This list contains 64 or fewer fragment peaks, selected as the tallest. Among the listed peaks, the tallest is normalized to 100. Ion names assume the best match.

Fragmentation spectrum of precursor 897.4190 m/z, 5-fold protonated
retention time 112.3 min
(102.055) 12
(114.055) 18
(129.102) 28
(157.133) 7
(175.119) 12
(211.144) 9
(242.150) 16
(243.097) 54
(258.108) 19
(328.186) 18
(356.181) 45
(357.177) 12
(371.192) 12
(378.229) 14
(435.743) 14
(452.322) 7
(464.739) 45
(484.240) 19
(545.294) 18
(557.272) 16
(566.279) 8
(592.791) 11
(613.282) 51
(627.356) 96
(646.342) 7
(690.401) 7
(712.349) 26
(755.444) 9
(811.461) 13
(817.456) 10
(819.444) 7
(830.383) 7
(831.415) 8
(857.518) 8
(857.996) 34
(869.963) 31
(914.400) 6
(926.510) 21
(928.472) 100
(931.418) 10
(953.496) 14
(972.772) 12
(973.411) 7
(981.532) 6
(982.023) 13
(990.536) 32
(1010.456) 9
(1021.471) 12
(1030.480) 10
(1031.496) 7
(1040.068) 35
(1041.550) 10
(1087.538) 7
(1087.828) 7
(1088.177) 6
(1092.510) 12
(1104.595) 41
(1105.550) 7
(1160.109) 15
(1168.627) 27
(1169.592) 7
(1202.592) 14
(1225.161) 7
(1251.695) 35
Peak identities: 627.356 = y(5), 557.272 = b(10)-H2O++, 242.150 = internal AIG, 378.229 = y(6)++, 435.743 = y(7)++, 1202.592 = b(11), 1021.471 = y(8), 357.177 = internal ENL, 175.119 = y(1), 1092.510 = y(9), 102.055 = immonium E, 592.791 = b(11)-H2O++, 931.418 = b(8), 755.444 = y(6), 566.279 = b(10)++, 830.383 = b(7), 157.133 = a(2), 914.400 = b(8)-NH3
Likeliest peptide: ALC[Carbamidomethyl]DRDVTVTAIGIGDM[Oxidation]FHETHESENLYSIAC[Trioxidation]DKPQQVR
Conf.: 35%
Observed mass: 4482.059 Da

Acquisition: Derived from Mus musculus. Experimental condition: genotype: wild type; material: bladder; extract: integral membrane fraction (carbonate-extracted); time: adult. The protease used was trypsin.